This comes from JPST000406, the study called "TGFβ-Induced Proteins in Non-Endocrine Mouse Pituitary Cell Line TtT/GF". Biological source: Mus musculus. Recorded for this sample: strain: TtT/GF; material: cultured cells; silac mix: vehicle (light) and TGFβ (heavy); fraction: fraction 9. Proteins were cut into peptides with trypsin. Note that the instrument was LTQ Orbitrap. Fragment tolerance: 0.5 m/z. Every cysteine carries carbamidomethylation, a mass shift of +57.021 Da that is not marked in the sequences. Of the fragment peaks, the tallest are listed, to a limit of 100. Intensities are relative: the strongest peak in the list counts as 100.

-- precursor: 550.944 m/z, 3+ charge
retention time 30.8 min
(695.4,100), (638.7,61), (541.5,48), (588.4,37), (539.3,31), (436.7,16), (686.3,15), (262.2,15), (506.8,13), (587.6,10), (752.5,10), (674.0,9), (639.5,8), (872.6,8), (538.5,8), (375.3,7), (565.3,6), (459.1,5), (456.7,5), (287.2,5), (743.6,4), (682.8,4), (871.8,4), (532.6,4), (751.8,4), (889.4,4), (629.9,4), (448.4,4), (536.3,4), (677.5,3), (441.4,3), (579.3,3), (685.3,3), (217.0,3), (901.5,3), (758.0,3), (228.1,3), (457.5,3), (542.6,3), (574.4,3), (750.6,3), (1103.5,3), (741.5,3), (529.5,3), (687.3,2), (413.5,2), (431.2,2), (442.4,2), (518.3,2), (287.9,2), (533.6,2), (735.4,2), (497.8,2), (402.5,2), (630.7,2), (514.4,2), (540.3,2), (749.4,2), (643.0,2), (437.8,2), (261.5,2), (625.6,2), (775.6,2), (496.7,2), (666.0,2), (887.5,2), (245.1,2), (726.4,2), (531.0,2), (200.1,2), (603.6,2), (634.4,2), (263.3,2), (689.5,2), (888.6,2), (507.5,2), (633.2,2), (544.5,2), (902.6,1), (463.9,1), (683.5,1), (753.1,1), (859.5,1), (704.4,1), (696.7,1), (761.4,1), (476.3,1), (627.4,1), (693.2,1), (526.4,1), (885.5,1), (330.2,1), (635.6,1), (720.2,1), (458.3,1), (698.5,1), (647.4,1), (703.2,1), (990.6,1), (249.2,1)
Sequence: FNLTYVSHDGDDK[+6.0201]K[+6.0201] - 0.99
Calculated monoisotopic mass: 1649.8088 Da
Share of listed intensity explained: 52%
Cleavages seen: 7 of 13
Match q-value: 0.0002
Protein match: Threonine--tRNA ligase 1, cytoplasmic (Tars1, Q9D0R2)
Position in protein: 570-583
Organism: Mus musculus
Explained peaks: 262.2: b2, 287.2: y2, 375.3: b3, 506.8: y9^2, 539.3: b9^2, 574.4: y5, 588.4: y10^2, 638.7: y11^2, 674.0: b12-H2O^2, 682.8: b12^2, 686.3: y12-H2O^2, 695.4: y12^2, 752.5: y13^2